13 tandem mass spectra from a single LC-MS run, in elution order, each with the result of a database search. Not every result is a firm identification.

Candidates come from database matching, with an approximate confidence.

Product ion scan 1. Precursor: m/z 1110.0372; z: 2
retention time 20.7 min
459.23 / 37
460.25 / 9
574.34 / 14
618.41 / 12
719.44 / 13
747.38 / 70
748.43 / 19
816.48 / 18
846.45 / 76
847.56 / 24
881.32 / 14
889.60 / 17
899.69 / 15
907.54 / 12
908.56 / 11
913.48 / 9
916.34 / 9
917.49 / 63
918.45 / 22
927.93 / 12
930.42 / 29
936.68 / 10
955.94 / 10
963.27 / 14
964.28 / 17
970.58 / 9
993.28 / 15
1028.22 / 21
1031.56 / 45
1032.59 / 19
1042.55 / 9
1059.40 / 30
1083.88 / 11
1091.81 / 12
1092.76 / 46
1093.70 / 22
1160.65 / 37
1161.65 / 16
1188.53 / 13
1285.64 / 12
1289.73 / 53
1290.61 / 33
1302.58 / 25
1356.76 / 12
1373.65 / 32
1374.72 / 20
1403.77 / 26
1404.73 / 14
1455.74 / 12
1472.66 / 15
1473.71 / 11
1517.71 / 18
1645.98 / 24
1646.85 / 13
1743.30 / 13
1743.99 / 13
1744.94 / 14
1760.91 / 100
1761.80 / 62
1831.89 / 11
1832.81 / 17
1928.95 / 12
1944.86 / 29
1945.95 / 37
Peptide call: AYIRNEVANEENNQDALQK (firm)
Fragment assignments: 459.23 -> y4+ | 574.34 -> y5+ +D | 816.48 -> y7+ +NQ | 930.42 -> y8+ +N | 1059.40 -> y9+ +E | 1188.53 -> y10+ +E | 1302.58 -> y11+ +N | 1373.65 -> y12+ +A | 1472.66 -> y13+ +V | 936.68 -> y16++ +RNE | 993.28 -> y17++ +I | 618.41 -> b5+ | 747.38 -> b6+ +E | 846.45 -> b7+ +V | 917.49 -> b8+ +A | 1031.56 -> b9+ +N | 1160.65 -> b10+ +E | 1289.73 -> b11+ +E | 1403.77 -> b12+ +N | 1517.71 -> b13+ +N | 1645.98 -> b14+ +Q | 1760.91 -> b15+ +D | 1831.89 -> b16+ +A | 1944.86 -> b17+ +L | 913.48 -> y8-NH3+ | 1042.55 -> y9-NH3+ | 1285.64 -> y11-NH3+ | 1455.74 -> y13-NH3+ | 719.44 -> a6+ | 889.60 -> a8+ | 460.25 -> y4+ isotope | 748.43 -> b6+ isotope | 847.56 -> b7+ isotope | 918.45 -> b8+ isotope | 1032.59 -> b9+ isotope | 1161.65 -> b10+ isotope | 1290.61 -> b11+ isotope | 1374.72 -> y12+ isotope | 1404.73 -> b12+ isotope | 1473.71 -> y13+ isotope | 1646.85 -> b14+ isotope | 1761.80 -> b15+ isotope | 1945.95 -> b17+ isotope

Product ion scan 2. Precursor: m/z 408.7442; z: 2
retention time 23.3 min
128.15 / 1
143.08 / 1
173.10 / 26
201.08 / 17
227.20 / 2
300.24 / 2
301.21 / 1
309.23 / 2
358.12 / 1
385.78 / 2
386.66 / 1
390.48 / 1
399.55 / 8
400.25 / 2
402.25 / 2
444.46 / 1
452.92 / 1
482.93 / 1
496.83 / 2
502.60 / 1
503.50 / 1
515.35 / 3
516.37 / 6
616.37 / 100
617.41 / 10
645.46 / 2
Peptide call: TVGDIIAK (tentative)
Fragment assignments: 616.37 -> y6+ | 201.08 -> b2+ +TV | 173.10 -> a2+ | 399.55 -> precursor-H2O++ | 617.41 -> y6+ isotope

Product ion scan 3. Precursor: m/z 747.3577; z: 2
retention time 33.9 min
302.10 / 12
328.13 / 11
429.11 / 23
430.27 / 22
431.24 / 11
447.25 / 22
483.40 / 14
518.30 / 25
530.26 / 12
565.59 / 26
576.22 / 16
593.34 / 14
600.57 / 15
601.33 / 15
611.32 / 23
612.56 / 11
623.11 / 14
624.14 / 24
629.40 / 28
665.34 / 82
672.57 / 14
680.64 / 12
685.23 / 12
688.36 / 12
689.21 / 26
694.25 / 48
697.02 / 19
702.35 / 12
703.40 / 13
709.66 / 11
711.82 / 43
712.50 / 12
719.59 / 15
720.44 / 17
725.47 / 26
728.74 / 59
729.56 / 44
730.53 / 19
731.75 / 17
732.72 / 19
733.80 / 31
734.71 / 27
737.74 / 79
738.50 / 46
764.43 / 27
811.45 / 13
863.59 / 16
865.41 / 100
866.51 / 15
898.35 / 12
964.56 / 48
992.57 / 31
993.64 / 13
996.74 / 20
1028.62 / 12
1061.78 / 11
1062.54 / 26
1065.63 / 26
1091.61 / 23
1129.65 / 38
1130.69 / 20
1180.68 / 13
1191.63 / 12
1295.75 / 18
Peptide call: TPDN(deam)TVTVFAGQDK (firm)
Fragment assignments: 447.25 -> y4+ | 518.30 -> y5+ +A | 665.34 -> y6+ +F | 764.43 -> y7+ +V | 865.41 -> y8+ +T | 964.56 -> y9+ +V | 1065.63 -> y10+ +T | 1180.68 -> y11+ +N(deam) | 1295.75 -> y12+ +D | 697.02 -> y13++ +P | 429.11 -> b4+ | 530.26 -> b5+ +T | 629.40 -> b6+ +V | 611.32 -> b6-H2O+ | 811.45 -> b8-H2O+ | 601.33 -> a6+ | 702.35 -> a7+ | 866.51 -> y8+ isotope

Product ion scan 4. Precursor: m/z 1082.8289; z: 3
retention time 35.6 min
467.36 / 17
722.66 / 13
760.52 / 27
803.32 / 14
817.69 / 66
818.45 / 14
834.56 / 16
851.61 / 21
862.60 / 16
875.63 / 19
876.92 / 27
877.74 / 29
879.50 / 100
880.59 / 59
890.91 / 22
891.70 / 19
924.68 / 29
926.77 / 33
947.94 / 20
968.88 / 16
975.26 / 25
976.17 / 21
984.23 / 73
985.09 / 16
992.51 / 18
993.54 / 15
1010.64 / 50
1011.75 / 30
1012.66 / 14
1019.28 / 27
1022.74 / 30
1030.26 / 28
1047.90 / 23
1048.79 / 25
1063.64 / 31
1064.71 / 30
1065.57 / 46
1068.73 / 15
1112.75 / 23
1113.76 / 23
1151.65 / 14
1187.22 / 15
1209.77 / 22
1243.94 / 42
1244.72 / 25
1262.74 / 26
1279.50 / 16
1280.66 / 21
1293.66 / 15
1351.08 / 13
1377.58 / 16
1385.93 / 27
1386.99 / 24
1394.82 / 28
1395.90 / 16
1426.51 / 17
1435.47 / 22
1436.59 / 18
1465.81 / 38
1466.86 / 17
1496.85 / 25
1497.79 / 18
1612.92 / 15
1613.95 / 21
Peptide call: VGTYEGRNAN(deam)FTGEHFADQEFDVNAVTEK (speculative) / VGTYEGRN(deam)ANFTGEHFADQEFDVNAVTEK (speculative) / VGTYEGRNANFTGEHFADQ(deam)EFDVNAVTEK (speculative) / VGTYEGRNANFTGEHFADQEFDVNAVTEK isolated at M+1 (speculative)
Fragment assignments (top candidate): 760.52 -> y7+ | 875.63 -> y8+ +D | 1022.74 -> y9+ +F | 1151.65 -> y10+ +E | 1394.82 -> y12+ +DQ | 1465.81 -> y13+ +A | 1612.92 -> y14+ +F | 968.88 -> y17++ +GEH | 1019.28 -> y18++ +T | 1063.64 -> b10+ | 926.77 -> b17++ | 1048.79 -> b19++ +DQ | 1243.94 -> b22++ +EFD | 1262.74 -> y11-NH3+ | 1293.66 -> b23++ or b12-H2O+ | 1395.90 -> y12+ isotope | 1466.86 -> y13+ isotope

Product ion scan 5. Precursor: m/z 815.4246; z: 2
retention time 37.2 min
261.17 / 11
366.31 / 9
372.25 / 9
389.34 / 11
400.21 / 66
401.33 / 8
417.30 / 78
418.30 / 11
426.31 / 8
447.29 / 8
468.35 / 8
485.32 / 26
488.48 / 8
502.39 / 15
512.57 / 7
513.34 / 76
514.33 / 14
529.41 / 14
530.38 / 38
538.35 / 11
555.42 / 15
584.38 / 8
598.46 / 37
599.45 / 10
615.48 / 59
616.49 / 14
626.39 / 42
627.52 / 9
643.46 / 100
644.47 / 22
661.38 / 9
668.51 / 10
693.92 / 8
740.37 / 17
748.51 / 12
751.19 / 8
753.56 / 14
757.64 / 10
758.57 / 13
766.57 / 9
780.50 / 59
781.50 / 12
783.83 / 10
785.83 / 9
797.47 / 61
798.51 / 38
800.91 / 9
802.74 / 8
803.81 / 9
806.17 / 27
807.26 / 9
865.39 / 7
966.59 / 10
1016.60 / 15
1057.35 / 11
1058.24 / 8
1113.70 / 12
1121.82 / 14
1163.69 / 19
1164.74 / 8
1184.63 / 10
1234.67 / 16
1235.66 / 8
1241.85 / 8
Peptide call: PNAIAFSTEDVVAPAK (fair)
Fragment assignments: 485.32 -> y5+ | 584.38 -> y6+ +V | 1016.60 -> y10+ | 1163.69 -> y11+ +F | 1234.67 -> y12+ +A | 468.35 -> y5-NH3+ | 1164.74 -> y11+ isotope | 1235.66 -> y12+ isotope

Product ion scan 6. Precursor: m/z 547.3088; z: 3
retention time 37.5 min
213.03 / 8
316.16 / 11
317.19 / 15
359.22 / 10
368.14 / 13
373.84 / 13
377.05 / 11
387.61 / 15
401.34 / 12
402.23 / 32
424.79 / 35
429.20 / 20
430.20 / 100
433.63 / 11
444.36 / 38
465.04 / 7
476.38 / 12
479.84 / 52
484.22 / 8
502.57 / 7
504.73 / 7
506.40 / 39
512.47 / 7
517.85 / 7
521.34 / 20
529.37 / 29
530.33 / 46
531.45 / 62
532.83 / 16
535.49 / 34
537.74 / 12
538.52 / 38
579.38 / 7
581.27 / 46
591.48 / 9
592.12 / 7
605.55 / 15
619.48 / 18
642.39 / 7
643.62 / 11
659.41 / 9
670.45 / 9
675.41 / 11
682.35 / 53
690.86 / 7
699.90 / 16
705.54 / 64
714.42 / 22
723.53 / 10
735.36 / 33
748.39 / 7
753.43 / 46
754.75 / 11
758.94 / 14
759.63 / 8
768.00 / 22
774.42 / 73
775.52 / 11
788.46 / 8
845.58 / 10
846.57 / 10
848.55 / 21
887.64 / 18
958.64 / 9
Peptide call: LVDHPLVIATPHLGAS (firm)
Fragment assignments: 484.22 -> y5+ | 581.27 -> y6+ +P | 682.35 -> y7+ +T | 753.43 -> y8+ +A | 377.05 -> y8++ | 433.63 -> y9++ +I | 714.42 -> y14++ | 213.03 -> b2+ +LV | 675.41 -> b6+ | 774.42 -> b7+ +V | 887.64 -> b8+ +I | 444.36 -> b8++ | 958.64 -> b9+ +A | 479.84 -> b9++ | 530.33 -> b10++ +T | 768.00 -> b15++ | 521.34 -> b10-H2O++ | 723.53 -> b14-H2O++ | 758.94 -> b15-H2O++ | 775.52 -> b7+ isotope

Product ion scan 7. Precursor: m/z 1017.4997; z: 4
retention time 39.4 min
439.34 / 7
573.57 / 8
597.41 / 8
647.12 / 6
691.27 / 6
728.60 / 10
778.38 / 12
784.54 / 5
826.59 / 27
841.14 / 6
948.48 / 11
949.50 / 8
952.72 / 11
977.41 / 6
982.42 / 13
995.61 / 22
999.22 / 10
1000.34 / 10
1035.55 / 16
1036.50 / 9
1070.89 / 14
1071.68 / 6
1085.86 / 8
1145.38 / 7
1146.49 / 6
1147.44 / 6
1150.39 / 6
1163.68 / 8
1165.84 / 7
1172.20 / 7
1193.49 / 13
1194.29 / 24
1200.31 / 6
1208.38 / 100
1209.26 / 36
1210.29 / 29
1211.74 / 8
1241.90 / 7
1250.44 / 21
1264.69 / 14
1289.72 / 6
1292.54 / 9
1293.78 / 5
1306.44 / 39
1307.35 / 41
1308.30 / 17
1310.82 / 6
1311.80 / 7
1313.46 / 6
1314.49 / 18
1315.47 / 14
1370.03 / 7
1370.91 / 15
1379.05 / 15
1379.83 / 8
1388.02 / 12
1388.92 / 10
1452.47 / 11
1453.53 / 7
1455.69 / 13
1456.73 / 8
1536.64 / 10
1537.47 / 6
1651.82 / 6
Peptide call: SLLRNPNTVSEVQELSESRFQPVYEQSGLSHDYEK isolated at M+1 (tentative) / SLLRNPNTVSEVQ(deam)ELSESRFQPVYEQSGLSHDYEK (speculative) / SLLRNPNTVSEVQELSESRFQ(deam)PVYEQSGLSHDYEK (speculative)
Fragment assignments (top candidate): 439.34 -> y3+ +YEK | 691.27 -> y5+ +HD | 778.38 -> y6+ +S | 948.48 -> y8+ +GL | 1035.55 -> y9+ +S | 1163.68 -> y10+ +Q | 1292.54 -> y11+ +E | 1455.69 -> y12+ +Y | 728.60 -> y12++ | 1651.82 -> y14+ +PV | 826.59 -> y14++ | 1193.49 -> y20++ | 1250.44 -> y21++ +L | 1314.49 -> y22++ +E | 952.72 -> y24+++ +VQ | 995.61 -> b9+ | 1211.74 -> b11+ +SE | 1310.82 -> b12+ +V | 784.54 -> b14++ +QE | 841.14 -> b15++ +L | 1070.89 -> b19++ | 1208.38 -> b21++ +FQ | 1306.44 -> b23++ +PV | 1388.02 -> b24++ +Y | 1452.47 -> b25++ +E | 1264.69 -> b33+++ | 1307.35 -> b34+++ +E | 1536.64 -> y26++ or y13-H2O+ | 949.50 -> y8+ isotope | 1036.50 -> y9+ isotope | 1456.73 -> y12+ isotope

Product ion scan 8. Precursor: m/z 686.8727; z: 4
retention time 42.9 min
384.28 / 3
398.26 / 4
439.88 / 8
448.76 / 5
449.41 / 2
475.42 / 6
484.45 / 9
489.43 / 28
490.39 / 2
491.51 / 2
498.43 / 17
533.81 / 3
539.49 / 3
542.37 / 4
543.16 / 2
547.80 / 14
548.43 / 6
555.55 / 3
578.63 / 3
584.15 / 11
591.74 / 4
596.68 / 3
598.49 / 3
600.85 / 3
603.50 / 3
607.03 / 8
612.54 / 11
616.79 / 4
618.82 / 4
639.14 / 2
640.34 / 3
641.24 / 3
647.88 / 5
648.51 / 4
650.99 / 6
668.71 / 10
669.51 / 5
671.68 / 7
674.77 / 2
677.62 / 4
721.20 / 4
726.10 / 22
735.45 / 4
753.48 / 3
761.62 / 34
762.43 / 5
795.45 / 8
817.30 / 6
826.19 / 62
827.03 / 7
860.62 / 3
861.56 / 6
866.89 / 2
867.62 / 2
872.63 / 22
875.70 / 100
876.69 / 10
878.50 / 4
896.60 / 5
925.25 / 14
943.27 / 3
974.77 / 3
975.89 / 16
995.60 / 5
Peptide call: SARNIPGVTVVEANGINVLDVVNHEK (good)
Fragment assignments: 726.10 -> y13++ | 484.45 -> y13+++ | 761.62 -> y14++ +A | 826.19 -> y15++ +E | 875.70 -> y16++ +V | 925.25 -> y17++ +V | 975.89 -> y18++ +T | 542.37 -> b5+ | 795.45 -> b8+ +PGV | 995.60 -> b10+ +TV | 498.43 -> b10++ | 547.80 -> b11++ +V | 612.54 -> b12++ +E | 584.15 -> y16+++ or y10++

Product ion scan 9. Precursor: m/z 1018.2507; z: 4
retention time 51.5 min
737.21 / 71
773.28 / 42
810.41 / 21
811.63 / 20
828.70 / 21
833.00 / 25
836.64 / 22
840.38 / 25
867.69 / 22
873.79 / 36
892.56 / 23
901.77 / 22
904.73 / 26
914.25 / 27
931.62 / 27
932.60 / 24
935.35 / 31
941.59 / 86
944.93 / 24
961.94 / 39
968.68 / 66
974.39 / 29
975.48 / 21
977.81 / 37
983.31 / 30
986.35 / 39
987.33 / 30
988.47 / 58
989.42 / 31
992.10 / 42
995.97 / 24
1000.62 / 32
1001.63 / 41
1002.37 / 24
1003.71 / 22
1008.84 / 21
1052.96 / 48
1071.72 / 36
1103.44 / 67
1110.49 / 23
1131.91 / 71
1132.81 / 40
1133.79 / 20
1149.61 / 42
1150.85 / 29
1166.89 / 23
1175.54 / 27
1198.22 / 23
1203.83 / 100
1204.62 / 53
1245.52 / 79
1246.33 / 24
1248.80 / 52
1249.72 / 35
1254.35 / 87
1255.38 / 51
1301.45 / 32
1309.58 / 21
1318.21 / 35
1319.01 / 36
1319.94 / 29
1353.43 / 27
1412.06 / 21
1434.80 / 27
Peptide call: GKYDDNFPLVVWQTGSGTQ(deam)SNMNMNEVVANRATALLK (speculative) / GKYDDNFPLVVWQTGSGTQSNMNMNEVVANRATALLK isolated at M+1 (speculative)
Fragment assignments (top candidate): 988.47 -> y18++ | 1052.96 -> y19++ +Q(deam) | 1103.44 -> y20++ +T | 1131.91 -> y21++ +G | 1175.54 -> y22++ +S | 1319.01 -> y25++ +QTG | 1412.06 -> y26++ +W | 941.59 -> y26+++ | 840.38 -> b7+ | 1149.61 -> b10+ +PLV | 1248.80 -> b11+ +V | 1434.80 -> b12+ +W | 904.73 -> b16++ | 1249.72 -> b11+ isotope

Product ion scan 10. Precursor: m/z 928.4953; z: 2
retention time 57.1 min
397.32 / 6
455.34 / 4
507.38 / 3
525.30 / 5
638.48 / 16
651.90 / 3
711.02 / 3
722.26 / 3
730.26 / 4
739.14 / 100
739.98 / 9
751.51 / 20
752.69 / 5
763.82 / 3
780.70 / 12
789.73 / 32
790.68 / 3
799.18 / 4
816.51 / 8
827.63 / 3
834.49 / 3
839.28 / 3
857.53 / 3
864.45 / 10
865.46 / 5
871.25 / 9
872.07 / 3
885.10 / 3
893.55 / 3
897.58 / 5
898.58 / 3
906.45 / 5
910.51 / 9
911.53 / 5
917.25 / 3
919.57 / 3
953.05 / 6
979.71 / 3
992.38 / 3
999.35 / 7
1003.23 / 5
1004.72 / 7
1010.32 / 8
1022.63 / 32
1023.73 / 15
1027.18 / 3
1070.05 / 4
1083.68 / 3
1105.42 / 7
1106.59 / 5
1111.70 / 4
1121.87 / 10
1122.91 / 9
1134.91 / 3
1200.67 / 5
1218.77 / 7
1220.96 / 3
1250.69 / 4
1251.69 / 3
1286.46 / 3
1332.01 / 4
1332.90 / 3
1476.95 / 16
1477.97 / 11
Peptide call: DYTPQ(deam)EVSAIILQHLK (good)
Fragment assignments: 397.32 -> y3+ +HLK | 525.30 -> y4+ +Q | 638.48 -> y5+ +L | 751.51 -> y6+ +I | 864.45 -> y7+ +I | 1022.63 -> y9+ +SA | 1121.87 -> y10+ +V | 1250.69 -> y11+ +E | 1476.95 -> y13+ +PQ(deam) | 739.14 -> y13++ | 789.73 -> y14++ +T | 871.25 -> y15++ +Y | 834.49 -> b7+ | 992.38 -> b9+ +SA | 1105.42 -> b10+ +I | 1218.77 -> b11+ +I | 507.38 -> y4-H2O+ | 1004.72 -> y9-H2O+ | 780.70 -> y14-H2O++ | 816.51 -> b7-H2O+ | 1200.67 -> b11-H2O+ | 919.57 -> precursor-H2O++ | 752.69 -> y6+ isotope | 865.46 -> y7+ isotope | 1023.73 -> y9+ isotope | 1106.59 -> b10+ isotope | 1251.69 -> y11+ isotope | 1477.97 -> y13+ isotope

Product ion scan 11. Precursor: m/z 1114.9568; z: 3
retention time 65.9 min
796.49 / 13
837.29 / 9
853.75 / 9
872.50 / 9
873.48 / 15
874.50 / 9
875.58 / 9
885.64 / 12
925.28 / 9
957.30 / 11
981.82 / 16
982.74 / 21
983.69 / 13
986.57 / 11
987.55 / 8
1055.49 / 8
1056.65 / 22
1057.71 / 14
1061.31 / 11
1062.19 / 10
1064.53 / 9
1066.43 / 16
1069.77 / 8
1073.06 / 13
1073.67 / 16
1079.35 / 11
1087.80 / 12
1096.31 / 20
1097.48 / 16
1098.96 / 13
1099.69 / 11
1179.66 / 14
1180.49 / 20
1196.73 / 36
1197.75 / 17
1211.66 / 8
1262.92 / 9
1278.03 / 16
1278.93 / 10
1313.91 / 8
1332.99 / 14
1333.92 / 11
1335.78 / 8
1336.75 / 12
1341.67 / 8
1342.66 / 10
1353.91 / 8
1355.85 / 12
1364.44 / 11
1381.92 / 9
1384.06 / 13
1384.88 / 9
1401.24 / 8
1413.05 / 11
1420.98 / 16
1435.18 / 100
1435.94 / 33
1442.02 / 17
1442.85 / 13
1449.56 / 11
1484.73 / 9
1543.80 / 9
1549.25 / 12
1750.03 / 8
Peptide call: IMEVPVGEELIGRIVNPLGQPVDGLGPILTSK isolated at M+2 (fair) / IMEVPVGEELIGRIVN(deam)PLGQPVDGLGPILTSK isolated at M+1 (speculative)
A deamidated peptide is hard to tell from a heavier isotope of the unmodified one.
Fragment assignments (top candidate): 885.64 -> y9+ | 1099.69 -> y11+ +VD | 1196.73 -> y12+ +P | 796.49 -> y16++ | 853.75 -> y17++ +N | 1066.43 -> y21++ | 1336.75 -> y26++ | 1435.18 -> y28++ +PV | 1484.73 -> y29++ +V | 1549.25 -> y30++ +E | 1750.03 -> b16+ | 875.58 -> b16++ | 1073.06 -> b20++ | 1313.91 -> b25++ | 1179.66 -> y12-NH3+ or y23++ | 1381.92 -> y14+ or b27-H2O++ | 1197.75 -> y12+ isotope

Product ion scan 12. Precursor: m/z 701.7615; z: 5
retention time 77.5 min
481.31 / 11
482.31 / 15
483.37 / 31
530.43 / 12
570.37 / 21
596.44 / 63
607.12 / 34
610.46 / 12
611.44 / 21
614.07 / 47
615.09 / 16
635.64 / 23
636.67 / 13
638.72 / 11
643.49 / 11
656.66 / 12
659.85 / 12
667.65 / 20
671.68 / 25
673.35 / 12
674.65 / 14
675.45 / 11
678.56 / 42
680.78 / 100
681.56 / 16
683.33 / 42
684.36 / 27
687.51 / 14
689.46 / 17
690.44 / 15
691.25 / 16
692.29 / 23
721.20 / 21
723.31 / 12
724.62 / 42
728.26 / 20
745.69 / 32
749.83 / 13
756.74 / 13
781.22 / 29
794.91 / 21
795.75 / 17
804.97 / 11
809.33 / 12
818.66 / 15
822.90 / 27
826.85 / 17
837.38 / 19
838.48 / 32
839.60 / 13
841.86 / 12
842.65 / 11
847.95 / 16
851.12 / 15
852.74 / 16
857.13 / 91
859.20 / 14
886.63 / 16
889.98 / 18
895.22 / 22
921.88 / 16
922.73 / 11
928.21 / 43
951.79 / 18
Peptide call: VTADSGIHARPATVLVQTASKYDADVNLEYNGK isolated at M+1 (speculative)
Fragment assignments: 481.31 -> y4+ | 723.31 -> y6+ +LE | 837.38 -> y7+ +N | 745.69 -> b15++ | 859.20 -> b17++ +VQ | 857.13 -> b25+++ | 928.21 -> b27+++ +VN

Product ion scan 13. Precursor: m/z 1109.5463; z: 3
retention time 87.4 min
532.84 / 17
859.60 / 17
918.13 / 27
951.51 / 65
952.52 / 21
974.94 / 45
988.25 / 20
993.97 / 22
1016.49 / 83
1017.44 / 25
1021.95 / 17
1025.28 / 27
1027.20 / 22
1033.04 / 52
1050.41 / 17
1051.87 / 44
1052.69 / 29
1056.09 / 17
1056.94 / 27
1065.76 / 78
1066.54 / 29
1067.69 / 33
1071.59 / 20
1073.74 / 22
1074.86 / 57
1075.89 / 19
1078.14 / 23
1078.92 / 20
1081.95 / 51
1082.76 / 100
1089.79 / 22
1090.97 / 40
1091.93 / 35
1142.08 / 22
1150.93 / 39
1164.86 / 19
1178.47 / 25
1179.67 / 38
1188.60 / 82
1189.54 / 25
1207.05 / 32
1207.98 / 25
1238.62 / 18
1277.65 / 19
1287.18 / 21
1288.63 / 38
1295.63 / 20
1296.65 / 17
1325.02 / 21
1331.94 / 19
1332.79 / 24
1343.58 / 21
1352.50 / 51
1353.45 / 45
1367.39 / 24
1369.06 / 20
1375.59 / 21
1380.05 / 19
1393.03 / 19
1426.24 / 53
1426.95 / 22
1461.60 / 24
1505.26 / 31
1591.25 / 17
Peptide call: DDSSAFGAYLHMGGRIGVLTVLN(deam)GTTDEETAK (good)
Fragment assignments: 951.51 -> y9+ | 1179.67 -> y11+ +LN(deam) | 988.25 -> y19++ | 1016.49 -> y20++ +G | 1081.95 -> y21++ +M | 1150.93 -> y22++ +H | 1207.05 -> y23++ +L | 1288.63 -> y24++ +Y | 1426.24 -> y27++ +FGA | 1033.04 -> y30+++ +SSA | 1071.59 -> y31+++ +D | 1295.63 -> b12+ | 1352.50 -> b13+ +G | 918.13 -> b18++ | 1025.28 -> b20++ +LT | 1074.86 -> b21++ +V | 1188.60 -> b23++ +LN(deam) | 1375.59 -> b27++ | 1277.65 -> b12-H2O+ | 859.60 -> b17-H2O++ or y24+++ | 974.94 -> b19++ or y28+++ | 952.52 -> y9+ isotope | 1296.65 -> b12+ isotope | 1353.45 -> b13+ isotope

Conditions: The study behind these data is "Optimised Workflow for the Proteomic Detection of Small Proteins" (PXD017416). The sample is from Bacillus subtilis subsp. subtilis str. 168. The sample: strain: 168 trp+; material: cells (intracellular proteins); extract: Lys-C digest; method: LTQ Orbitrap Elite, CID. Fragmentation | CID. Low-resolution MS/MS; allow 0.5 m/z on fragment masses.